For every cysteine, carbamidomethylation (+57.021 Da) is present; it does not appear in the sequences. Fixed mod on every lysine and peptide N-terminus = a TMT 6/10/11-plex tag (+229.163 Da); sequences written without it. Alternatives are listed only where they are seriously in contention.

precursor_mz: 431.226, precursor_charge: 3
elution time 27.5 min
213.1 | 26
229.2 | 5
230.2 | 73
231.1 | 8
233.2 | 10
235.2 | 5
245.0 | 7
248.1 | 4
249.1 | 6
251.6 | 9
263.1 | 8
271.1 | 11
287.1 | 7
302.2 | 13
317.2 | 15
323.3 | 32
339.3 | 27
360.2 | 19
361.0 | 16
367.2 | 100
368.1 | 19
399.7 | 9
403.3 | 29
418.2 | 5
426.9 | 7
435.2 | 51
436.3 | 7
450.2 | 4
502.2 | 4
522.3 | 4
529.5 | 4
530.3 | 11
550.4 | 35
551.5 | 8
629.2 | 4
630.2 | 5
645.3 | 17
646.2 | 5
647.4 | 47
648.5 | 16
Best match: HYDPDFLR
P(correct): 99%
Mods: only the fixed ones; Explained intensity: 55%; Bonds covered: 4 of 7; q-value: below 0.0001; Source protein: N-acylethanolamine-hydrolyzing acid amidase (Naaa, Q9D7V9); Position in protein: 59-66; Protein's organism: Mus musculus
Fragment ions: 271.1 y2-NH3, 323.3 b3^2, 339.3 a1, 367.2 b1, 368.1 b1 M+1, 418.2 y3-NH3, 435.2 y3, 436.3 y3 M+1, 530.3 b2, 550.4 y4 or b7-H2O^2, 645.3 b3, 646.2 b3 M+1, 647.4 y5, 648.5 y5 M+1

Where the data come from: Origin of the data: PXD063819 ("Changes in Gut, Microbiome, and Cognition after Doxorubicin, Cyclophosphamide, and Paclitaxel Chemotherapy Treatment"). Organism: Mus musculus. Enzyme used for proteolysis: trypsin. MS instrument: Orbitrap Eclipse. Fragment m/z values are accurate only to about 0.5.